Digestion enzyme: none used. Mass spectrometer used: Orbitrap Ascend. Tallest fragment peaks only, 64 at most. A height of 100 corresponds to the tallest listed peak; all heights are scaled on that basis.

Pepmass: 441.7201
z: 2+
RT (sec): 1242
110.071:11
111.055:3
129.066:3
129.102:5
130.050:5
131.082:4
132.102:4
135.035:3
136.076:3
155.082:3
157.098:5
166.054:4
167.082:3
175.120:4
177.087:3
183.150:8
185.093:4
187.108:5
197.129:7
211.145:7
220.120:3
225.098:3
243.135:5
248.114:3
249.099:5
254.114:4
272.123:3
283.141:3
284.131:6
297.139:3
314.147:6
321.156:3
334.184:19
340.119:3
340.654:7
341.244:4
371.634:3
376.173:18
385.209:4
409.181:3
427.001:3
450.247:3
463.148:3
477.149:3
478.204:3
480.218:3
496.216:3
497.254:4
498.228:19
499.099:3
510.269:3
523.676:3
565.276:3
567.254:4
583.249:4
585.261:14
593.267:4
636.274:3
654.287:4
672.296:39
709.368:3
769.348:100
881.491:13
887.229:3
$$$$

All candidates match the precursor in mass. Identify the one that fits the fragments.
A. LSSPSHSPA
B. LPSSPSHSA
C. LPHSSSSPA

B (LPSSPSHSA).

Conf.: near certain
Ions assigned: immonium H at 110.071, int(PS-CO) at 157.098, int(PS-H2O) at 167.082, y2 at 177.087, a2 at 183.150, int(PS) at 185.093, b2 at 211.145, int(SH) at 225.098, int(PSS-H2O) at 254.114, int(PSS) at 272.123, y6-H2O^2 at 284.131, y3 at 314.147, y8-H2O^2 at 376.173, b4 at 385.209, int(SPSH) at 409.181, y5-H2O at 480.218, y5 at 498.228, y6-H2O at 567.254, y6 at 585.261, int(PSSPSH) at 593.267, y7-H2O at 654.287, y7 at 672.296, y8 at 769.348